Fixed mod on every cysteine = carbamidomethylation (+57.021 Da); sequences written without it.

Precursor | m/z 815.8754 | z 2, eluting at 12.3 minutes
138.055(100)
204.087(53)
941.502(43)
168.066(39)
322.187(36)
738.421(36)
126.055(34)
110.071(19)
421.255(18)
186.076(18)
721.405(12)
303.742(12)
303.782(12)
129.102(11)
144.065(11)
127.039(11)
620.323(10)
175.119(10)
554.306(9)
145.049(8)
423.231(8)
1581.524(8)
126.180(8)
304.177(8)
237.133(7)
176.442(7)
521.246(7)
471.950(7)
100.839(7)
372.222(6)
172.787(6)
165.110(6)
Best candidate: AIHVGN[+892.3172]K, highly likely, 90%
Mods: an N-glycan of composition HexNAc2Hex3 on N6
Chemical formula: C66H111N13O34
Precursor error: +0.4 ppm
Bond coverage: 3 of 6
Source protein: Carboxypeptidase (anon-WO02059370.13, Q9VDT5)
Protein positions: 353-359
Species: Drosophila melanogaster
Order not fixed by the main ion series: A1-I2, G5-K7
Ion assignments:
110.071	H immonium
129.102	y1-H2O
138.055	HexNAc fragment
144.065	HexNAc fragment
168.066	HexNAc-2H2O
186.076	HexNAc-H2O
204.087	HexNAc
237.133	int. HV
304.177	b3-H2O
322.187	b3
421.255	b4
554.306	y5
738.421	Y0
941.502	Y1

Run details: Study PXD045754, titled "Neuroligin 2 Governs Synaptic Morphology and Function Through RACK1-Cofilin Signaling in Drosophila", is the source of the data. The material is from Drosophila melanogaster. Sample conditions: extract: affinity pull-down. Protein cleavage by trypsin. Acquisition details: instrument Q Exactive, fragmentation HCD.